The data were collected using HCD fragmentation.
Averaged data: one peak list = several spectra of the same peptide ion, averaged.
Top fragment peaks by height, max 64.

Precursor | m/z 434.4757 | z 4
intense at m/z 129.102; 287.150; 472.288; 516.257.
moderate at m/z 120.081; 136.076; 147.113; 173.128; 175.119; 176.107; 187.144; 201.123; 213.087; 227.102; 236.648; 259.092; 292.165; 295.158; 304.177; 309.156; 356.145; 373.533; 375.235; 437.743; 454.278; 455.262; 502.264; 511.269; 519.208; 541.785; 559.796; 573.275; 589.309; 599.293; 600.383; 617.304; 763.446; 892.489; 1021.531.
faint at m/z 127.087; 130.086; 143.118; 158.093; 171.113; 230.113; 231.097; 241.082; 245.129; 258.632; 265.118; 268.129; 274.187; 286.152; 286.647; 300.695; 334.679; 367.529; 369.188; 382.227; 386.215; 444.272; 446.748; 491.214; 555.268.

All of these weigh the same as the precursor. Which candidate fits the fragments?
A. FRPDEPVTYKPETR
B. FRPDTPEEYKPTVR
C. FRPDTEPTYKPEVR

Chosen: B (FRPDTPEEYKPTVR).

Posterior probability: 99%
Interpreted peaks: 472.29 y(4); 516.26 b(4); 287.15 b(2)-NH3; 617.30 b(5); 120.08 immonium F; 227.10 internal PE; 304.18 b(2); 175.12 y(1); 136.08 immonium Y; 559.80 y(9)(2+); 356.15 internal PEE; 502.26 y(8)-H2O(2+); 763.45 y(6); 236.65 y(4)(2+); 600.38 y(5); 892.49 y(7); 599.29 b(5)-H2O; 375.24 y(3); 373.53 y(9)(3+); 437.74 y(7)-H2O(2+); 511.27 y(8)(2+); 213.09 internal PD; 292.17 internal YK; 173.13 internal TV-CO; 589.31 a(5); 1021.53 y(8); 454.28 y(4)-H2O; 259.09 internal EE; 201.12 internal TV; 455.26 y(4)-NH3; 519.21 internal PEEY; 309.16 b(5)(2+); 369.19 internal RPD; 231.10 internal EE-CO; 274.19 y(2); 382.23 y(6)(2+); 258.63 b(4)(2+); 446.75 y(7)(2+); 300.70 y(5)(2+); 158.09 y(1)-NH3; 241.08 internal EE-H2O